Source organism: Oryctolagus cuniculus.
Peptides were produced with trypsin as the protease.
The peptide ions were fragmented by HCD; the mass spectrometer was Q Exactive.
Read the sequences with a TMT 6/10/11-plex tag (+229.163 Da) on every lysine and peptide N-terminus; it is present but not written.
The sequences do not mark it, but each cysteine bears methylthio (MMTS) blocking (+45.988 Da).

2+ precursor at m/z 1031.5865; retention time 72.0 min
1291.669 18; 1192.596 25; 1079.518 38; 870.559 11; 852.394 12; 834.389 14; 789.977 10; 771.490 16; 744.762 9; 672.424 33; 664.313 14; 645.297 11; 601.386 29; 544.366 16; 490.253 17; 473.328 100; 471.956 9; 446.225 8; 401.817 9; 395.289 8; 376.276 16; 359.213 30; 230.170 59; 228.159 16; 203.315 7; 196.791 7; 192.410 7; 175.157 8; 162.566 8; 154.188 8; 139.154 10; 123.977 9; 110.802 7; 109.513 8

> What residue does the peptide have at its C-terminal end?
Lysine, i.e. K.

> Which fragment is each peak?
376.276: y1 +K
473.328: y2 +P
544.366: y3 +A
601.386: y4 +G
672.424: y5 +A
771.490: y6 +V
870.559: y7 +V
359.213: b1 +E
490.253: b2 +M
664.313: b4 +SS
852.394: b6 +ST
1079.518: b8 +LN
1192.596: b9 +L
1291.669: b10 +V
834.389: b6-H2O
230.170: cleaved tag

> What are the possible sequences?
EMSSSTLNLVVAGAPK (prob. 0.99)

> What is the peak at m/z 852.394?
m/z 852.394 = b6; the first 6 residues (EMSSST), charge 1+.

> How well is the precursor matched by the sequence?
Expected m/z 1031.5846; deviation +1.9 ppm.

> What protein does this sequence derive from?
Polyribonucleotide nucleotidyltransferase 1, mitochondrial (PNPT1, G1SRY1), residues 208 to 223.